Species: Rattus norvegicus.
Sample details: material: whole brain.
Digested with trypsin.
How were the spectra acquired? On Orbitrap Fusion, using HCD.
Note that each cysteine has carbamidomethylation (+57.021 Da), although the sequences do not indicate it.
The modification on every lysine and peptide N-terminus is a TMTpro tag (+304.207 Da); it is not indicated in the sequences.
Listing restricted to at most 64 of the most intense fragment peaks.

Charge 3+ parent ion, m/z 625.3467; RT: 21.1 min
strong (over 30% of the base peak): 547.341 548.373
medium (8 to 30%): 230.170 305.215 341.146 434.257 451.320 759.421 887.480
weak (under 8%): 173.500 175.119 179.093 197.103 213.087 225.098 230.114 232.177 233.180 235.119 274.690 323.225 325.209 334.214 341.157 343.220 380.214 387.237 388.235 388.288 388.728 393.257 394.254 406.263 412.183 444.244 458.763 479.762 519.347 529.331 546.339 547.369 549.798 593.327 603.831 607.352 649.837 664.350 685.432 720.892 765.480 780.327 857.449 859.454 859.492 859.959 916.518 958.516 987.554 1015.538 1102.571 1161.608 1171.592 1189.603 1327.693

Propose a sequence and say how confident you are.
ELPDQAGSSHPK
Chance of being right: 0.99
Close rivals: none

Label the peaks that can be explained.
ion	m/z
y2	548.373
b2	547.341
b1	434.257
y1	451.320
b4	759.421
int PDQ	341.146
intact tag	305.215
b5	887.480
int SH-CO	197.103
int PD	213.087
y3^2	343.220
y2^2	274.690
y10^2	664.350
int SH	225.098
b9-H2O	1171.592
y6	916.518
a2	519.347
b6	958.516
y3	685.432
b9	1189.603
b8	1102.571
b7	1015.538
a1	406.263
y10	1327.693
int HP	235.119
b2-H2O	529.331
y8-NH3^2	549.798
y7	987.554
a9	1161.608
y11^2	720.892
y6^2	458.763
y5	859.492
int PDQA	412.183

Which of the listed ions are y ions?
y1, y2, y3, y5, y6, y7, y10 and y11.

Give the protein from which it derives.
Phosphatase and actin regulator (Phactr2, A0A8I5ZMK8), residues 153 to 164.

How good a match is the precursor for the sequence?
Against the calculated m/z of 625.3470, the error is -0.4 ppm.